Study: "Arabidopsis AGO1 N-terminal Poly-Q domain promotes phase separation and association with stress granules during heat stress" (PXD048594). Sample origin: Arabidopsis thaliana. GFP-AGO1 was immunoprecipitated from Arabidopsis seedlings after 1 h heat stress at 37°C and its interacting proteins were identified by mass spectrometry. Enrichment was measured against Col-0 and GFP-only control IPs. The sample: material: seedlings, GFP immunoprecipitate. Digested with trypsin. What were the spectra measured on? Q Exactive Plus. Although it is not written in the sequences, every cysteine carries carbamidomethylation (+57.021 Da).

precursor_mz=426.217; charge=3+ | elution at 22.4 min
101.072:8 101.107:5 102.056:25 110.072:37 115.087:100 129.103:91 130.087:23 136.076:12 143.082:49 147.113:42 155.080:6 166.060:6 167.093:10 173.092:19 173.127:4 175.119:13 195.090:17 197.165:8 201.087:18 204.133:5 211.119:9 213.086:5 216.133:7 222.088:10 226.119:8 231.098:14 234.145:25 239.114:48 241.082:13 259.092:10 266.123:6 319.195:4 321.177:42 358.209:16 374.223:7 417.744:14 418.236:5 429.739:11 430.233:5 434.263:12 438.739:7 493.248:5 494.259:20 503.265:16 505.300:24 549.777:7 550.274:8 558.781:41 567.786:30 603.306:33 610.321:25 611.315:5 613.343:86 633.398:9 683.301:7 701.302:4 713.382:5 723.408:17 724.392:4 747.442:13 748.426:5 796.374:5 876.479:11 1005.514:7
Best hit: AAEEENKAISSK
P(correct): 99%
Other candidates: none
PTMs: none | Chemical formula: C52H89N15O22 | Calculated mass: 1275.6307 Da | Explained intensity: 63%
Fragment matches: imm(K) at 101.107, imm(E) at 102.056, a2 at 115.087, y1-H2O at 129.103, y1-NH3 at 130.087, b2 at 143.082, y1 at 147.113, int. AE-CO at 173.092, int. AE at 201.087, y2-H2O at 216.133, int. EE-CO at 231.098, y2 at 234.145, int. EE-H2O at 241.082, int. EE at 259.092, y3 at 321.177, y7 2+ at 374.223, y8-H2O 2+ at 429.739, y8-NH3 2+ at 430.233, y4 at 434.263, y8 2+ at 438.739, y9-H2O 2+ at 494.259, y9 2+ at 503.265, y5 at 505.300, y10-H2O 2+ at 558.781, y10 2+ at 567.786, y11 2+ at 603.306, y6 at 633.398, y7 at 747.442, y8 at 876.479, y9 at 1005.514